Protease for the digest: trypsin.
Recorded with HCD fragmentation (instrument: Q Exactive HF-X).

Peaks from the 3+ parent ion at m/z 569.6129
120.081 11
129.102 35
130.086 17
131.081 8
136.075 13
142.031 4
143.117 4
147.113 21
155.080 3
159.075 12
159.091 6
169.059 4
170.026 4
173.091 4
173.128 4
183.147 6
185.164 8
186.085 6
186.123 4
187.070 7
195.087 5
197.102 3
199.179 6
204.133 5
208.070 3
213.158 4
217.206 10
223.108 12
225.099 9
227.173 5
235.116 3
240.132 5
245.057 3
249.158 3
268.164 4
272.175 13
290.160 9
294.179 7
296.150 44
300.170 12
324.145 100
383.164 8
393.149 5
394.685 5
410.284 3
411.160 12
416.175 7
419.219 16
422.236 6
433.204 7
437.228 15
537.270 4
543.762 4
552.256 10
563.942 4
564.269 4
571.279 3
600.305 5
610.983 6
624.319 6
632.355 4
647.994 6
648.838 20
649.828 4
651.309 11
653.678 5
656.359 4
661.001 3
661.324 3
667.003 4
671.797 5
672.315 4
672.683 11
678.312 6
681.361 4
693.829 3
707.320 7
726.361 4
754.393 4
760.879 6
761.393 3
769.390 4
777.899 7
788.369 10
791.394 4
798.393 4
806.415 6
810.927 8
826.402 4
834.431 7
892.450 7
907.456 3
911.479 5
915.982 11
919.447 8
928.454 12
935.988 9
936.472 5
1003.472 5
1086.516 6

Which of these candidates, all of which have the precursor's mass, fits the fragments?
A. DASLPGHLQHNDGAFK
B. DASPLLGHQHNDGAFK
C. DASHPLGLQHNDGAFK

C, DASHPLGLQHNDGAFK.

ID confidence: near certain
Fragment assignments: y1+ = 147.113; y2+ = 294.179; y4+ = 422.236; y5+ = 537.270; y6+ = 651.309; y7+ = 788.369; y7++ = 394.685; y10+ = 1086.516; y10++ = 543.762; y11++ = 600.305; y12++ = 648.838; y14++ = 760.879; b2+ = 187.070; b4+ = 411.160; b7+ = 678.312; b8+ = 791.394; b9+ = 919.447; b13++ = 671.797; b14++ = 707.320; y1-H2O+ = 129.102; y1-NH3+ = 130.086; b2-H2O+ = 169.059; b4-H2O+ = 393.149; a2+ = 159.075; a4+ = 383.164; precursor-NH3+++ = 563.942; internal PLG = 268.164; imm. F = 120.081